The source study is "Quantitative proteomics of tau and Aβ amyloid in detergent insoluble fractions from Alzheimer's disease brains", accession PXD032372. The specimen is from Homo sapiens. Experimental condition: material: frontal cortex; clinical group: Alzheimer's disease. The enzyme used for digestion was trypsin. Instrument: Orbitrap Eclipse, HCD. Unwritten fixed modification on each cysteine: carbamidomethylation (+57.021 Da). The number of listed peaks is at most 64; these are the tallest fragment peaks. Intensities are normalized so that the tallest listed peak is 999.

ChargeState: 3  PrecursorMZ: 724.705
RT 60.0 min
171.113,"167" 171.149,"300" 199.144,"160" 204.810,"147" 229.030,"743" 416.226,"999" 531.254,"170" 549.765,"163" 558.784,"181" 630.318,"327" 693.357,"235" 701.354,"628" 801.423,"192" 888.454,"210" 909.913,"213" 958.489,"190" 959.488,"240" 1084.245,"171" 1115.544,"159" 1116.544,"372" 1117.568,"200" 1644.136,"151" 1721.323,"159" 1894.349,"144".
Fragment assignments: y4 (416.23), y5 +D (531.25), y6 +V (630.32), y7 +A (701.35), y10 +ASV (958.49), b2 +VV (199.14), b12 (1115.54), a2 (171.15), AV internal (171.11)
ID: VVGTTFHGTGSAVASVAVDPSGR
Estimated confidence: 90%
Alternative assignments: none
PTMs: none | Theoretical neutral mass: 2171.0971 Da | Matched intensity: 47% | Bond coverage: 7 of 22 | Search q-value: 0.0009 | Measured neutral mass: 2171.093 Da